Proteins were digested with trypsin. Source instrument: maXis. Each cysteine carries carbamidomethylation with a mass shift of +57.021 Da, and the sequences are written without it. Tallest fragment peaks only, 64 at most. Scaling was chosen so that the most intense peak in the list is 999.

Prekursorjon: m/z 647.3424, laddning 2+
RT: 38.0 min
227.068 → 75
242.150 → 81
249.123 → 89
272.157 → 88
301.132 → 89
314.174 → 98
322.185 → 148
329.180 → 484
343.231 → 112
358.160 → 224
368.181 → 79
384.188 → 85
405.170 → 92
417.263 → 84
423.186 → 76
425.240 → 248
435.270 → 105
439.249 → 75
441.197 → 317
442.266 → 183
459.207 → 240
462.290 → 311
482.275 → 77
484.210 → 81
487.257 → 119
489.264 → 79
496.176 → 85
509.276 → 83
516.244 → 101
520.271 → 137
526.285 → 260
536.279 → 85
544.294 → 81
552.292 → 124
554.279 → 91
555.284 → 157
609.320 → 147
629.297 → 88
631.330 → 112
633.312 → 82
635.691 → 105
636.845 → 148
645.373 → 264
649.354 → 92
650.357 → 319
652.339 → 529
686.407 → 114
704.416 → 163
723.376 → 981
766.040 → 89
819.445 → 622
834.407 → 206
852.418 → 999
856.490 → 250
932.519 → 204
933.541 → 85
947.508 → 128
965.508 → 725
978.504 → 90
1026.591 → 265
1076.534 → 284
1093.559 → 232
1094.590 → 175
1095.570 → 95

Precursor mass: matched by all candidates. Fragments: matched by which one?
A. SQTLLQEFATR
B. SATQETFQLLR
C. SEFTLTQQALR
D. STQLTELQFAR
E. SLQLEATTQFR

Choose E, SLQLEATTQFR. Matches among the b and y ions: 0 for A, 0 for B, 0 for C, 0 for D and 8 for E.

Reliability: firm, 99%
What each peak is: 322.185 [y2 +FR]; 652.339 [y5 +TTQ]; 723.376 [y6 +A]; 852.418 [y7 +E]; 965.508 [y8 +L]; 1093.559 [y9 +Q]; 329.180 [b3 +SLQ]; 442.266 [b4 +L]; 834.407 [y7-H2O]; 1076.534 [y9-NH3]; 425.240 [b4-NH3]; 554.279 [b5-NH3]; 242.150 [internal LQ]